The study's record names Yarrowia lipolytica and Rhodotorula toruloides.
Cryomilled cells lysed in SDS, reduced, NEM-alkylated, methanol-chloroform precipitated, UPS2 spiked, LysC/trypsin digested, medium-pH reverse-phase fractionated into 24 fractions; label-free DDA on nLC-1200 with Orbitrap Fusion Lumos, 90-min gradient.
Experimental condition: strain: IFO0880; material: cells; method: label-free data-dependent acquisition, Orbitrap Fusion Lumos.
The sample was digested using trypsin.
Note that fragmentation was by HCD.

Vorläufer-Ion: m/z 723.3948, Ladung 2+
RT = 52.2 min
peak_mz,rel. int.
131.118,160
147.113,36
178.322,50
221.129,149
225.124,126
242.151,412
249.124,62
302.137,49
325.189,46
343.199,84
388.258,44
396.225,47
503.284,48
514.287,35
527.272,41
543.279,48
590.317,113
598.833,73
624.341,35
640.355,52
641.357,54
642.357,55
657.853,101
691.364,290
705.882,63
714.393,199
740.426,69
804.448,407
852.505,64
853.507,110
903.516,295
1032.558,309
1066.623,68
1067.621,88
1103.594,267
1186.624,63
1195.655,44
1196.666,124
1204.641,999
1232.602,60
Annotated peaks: y1 +K 147.113, y3 +QL 388.258, y4 +D 503.284, y5 +S 590.317, y6 +T 691.364, y7 +L 804.448, y8 +V 903.516, y9 +E 1032.558, y10 +A 1103.594, y11 +T 1204.641, b2 +LQ 242.151, b3 +T 343.199, b5 +AE 543.279, y11-H2O 1186.624, y12-H2O²⁺ 657.853, b2-NH3 225.124, b3-H2O 325.189, b4-H2O 396.225, b6-H2O 624.341, precursor-H2O²⁺ 714.393, int. TAE 302.137
Peptide call: LQTAEVLTSDQLK
Confidence in the match: very high, 99%
Other possibilities: none
Formula: C62H108N16O23 | Mass error: -1.6 ppm | Matched intensity: 74% | Measured neutral mass: 1444.775 Da | Order taken from the database: L1-Q2, Q11-L12